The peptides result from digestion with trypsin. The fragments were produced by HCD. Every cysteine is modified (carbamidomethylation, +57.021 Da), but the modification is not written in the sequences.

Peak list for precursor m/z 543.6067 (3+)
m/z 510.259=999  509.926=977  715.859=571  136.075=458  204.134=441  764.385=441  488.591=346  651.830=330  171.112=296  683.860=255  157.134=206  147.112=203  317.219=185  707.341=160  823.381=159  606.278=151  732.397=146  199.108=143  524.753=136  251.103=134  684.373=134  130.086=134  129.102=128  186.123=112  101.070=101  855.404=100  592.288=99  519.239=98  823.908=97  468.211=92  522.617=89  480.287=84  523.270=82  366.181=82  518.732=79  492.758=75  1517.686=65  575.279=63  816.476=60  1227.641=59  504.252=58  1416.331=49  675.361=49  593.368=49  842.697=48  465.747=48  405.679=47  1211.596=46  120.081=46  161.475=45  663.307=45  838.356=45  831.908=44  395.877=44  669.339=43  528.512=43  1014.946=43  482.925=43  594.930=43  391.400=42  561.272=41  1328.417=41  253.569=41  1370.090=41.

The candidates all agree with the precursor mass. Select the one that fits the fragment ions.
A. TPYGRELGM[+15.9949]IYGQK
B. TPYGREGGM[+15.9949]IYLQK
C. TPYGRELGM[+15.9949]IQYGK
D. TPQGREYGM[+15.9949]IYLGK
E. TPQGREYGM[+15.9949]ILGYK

Best fit: D
Match counts for b and y ions: 4 for A, 4 for B, 5 for C, 12 for D and 10 for E.

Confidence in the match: firm, 99%
Marked peaks: 101.070 immonium Q; 129.102 y1-H2O; 130.086 y1-NH3; 136.075 immonium Y; 147.112 y1; 171.112 a2; 186.123 y2-H2O; 199.108 b2; 204.134 y2; 317.219 y3; 366.181 b4-H2O; 480.287 y4; 509.926 y13^3; 510.259 y13^3 isotope; 518.732 b9^2; 519.239 b9^2 isotope; 523.270 b5-NH3; 575.279 b10^2; 593.368 y5; 651.830 y11^2; 669.339 b6; 683.860 y12-CH4SO^2; 707.341 y12-NH3^2; 715.859 y12^2; 764.385 y13^2; 1227.641 y10-H2O